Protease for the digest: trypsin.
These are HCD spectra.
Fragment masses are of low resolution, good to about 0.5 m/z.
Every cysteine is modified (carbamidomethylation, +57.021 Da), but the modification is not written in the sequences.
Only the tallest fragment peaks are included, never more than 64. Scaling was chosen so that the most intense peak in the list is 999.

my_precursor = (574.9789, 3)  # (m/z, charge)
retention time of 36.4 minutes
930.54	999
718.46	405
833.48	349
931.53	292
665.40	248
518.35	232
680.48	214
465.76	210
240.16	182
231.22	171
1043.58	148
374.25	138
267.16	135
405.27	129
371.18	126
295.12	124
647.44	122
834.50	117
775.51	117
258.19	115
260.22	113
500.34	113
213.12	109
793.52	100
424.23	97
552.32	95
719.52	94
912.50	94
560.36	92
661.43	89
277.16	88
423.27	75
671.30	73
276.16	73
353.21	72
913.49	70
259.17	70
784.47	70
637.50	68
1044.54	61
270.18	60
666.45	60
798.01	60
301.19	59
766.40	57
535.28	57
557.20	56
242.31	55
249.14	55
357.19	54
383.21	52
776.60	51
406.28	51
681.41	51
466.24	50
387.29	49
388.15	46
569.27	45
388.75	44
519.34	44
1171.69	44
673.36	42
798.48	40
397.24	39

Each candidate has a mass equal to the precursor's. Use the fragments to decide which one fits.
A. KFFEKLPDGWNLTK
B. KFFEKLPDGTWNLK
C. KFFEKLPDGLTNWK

Pick B, KFFEKLPDGTWNLK. Matches among the b and y ions: 15 for A, 17 for B and 14 for C.

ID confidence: secure, 99%
Ion assignments:
242.31 y2-H2O
258.19 b2-H2O
260.22 y2
276.16 b2
374.25 y3
405.27 b3-H2O
423.27 b3
465.76 y8^2+
535.28 b4-NH3
552.32 b4
560.36 y4
661.43 y5
680.48 b5
681.41 b5 isotope
718.46 y6
719.52 y6 isotope
775.51 b6-H2O
776.60 b6-H2O isotope
793.52 b6
798.01 y13^2+
833.48 y7
834.50 y7 isotope
912.50 y8-H2O
930.54 y8
931.53 y8 isotope
1043.58 y9
1044.54 y9 isotope
1171.69 y10